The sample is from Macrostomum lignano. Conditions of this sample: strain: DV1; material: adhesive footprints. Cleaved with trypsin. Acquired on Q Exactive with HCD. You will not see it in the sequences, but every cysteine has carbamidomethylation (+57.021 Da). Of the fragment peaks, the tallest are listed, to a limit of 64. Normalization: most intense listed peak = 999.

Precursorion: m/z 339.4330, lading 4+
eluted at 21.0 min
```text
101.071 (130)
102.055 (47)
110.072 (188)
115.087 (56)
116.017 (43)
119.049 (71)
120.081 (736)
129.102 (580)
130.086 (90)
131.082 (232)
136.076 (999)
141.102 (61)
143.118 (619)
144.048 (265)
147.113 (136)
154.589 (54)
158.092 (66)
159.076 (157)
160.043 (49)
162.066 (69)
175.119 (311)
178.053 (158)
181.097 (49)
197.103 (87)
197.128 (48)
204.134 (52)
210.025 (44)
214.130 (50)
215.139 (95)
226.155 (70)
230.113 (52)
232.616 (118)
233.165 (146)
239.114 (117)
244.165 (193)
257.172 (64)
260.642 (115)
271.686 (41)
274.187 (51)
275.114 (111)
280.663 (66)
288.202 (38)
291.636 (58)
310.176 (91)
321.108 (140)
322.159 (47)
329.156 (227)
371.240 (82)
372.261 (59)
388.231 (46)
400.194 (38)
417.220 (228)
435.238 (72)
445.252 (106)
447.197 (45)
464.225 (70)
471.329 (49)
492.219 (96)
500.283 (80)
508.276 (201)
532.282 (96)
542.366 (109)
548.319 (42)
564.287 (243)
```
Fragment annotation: [(147.11, "y1 +K"), (244.17, "y2 +P"), (372.26, "y3 +K"), (471.33, "y4 +V"), (542.37, "y5 +A"), (271.69, "y5++"), (214.13, "b2 +GR"), (329.16, "b3 +D"), (492.22, "b4 +Y"), (129.10, "y1-H2O"), (130.09, "y1-NH3"), (226.16, "y2-H2O"), (197.10, "b2-NH3"), (464.23, "a4"), (230.11, "int(SAA)"), (136.08, "immonium Y")]
Top hit: GRDYYSAAVKPK, 99%
Modifications: none | Molecular formula: C61H95N17O18 | Theoretical neutral mass: 1353.7041 Da | Mass error: -0.9 ppm | Intensity explained: 32% | Bond coverage: 8 of 11 | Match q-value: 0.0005 | Residues whose order the peaks leave open: G1-R2, Y5-A7